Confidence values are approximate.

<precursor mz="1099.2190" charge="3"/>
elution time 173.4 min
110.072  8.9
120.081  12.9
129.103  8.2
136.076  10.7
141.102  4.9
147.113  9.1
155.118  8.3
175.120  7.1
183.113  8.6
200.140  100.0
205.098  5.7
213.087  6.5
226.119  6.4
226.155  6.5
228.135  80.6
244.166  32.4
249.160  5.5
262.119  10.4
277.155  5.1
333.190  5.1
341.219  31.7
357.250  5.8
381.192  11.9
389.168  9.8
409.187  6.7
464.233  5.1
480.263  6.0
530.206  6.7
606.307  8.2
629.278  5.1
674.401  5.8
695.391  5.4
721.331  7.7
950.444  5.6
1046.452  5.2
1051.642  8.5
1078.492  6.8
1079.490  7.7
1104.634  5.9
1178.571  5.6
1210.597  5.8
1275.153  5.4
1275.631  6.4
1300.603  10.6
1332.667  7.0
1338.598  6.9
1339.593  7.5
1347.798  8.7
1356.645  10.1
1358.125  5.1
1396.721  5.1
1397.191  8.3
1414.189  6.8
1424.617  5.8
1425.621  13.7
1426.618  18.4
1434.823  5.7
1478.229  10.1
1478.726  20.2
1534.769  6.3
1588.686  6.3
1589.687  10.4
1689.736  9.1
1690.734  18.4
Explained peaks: 110.072 (imm H), 120.081 (imm F), 129.103 (y(1)-H2O), 136.076 (imm Y), 147.113 (y(1)), 200.140 (a(2)), 226.119 (int. PQ), 226.155 (y(2)-H2O), 228.135 (b(2)), 244.166 (y(2)), 249.160 (int. IY-CO), 277.155 (int. IY), 341.219 (b(3)), 357.250 (y(3)), 674.401 (y(12)(2+)), 695.391 (int. PTHFLV), 1051.642 (y(9)), 1078.492 (b(18)-H2O(2+)), 1347.798 (y(12)), 1434.823 (y(13)), 1478.229 (y(25)(2+)), 1478.726 (y(25)(2+) isotope), 1534.769 (y(26)(2+))
Rank 1: NIIYEDEQC[Carbamidomethyl]LAFHDISPQAPTHFLVIPK (prob. 90%)
Elemental formula: C151H227N37O44S
Monoisotopic mass: 3294.6383 Da
Matched intensity: 56%
Cleavages seen: 8 of 27
Specificity: one end was not made by the enzyme
Order taken from the database: N1-I2, Y4-I15, P17-A19, P20-V25

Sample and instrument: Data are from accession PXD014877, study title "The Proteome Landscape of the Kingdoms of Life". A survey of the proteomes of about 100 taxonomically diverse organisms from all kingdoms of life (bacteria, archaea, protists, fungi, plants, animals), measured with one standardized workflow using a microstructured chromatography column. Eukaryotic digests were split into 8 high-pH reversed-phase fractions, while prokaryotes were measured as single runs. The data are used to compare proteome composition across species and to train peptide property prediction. The proteins underwent trypsin digestion. Acquired on Q Exactive with HCD.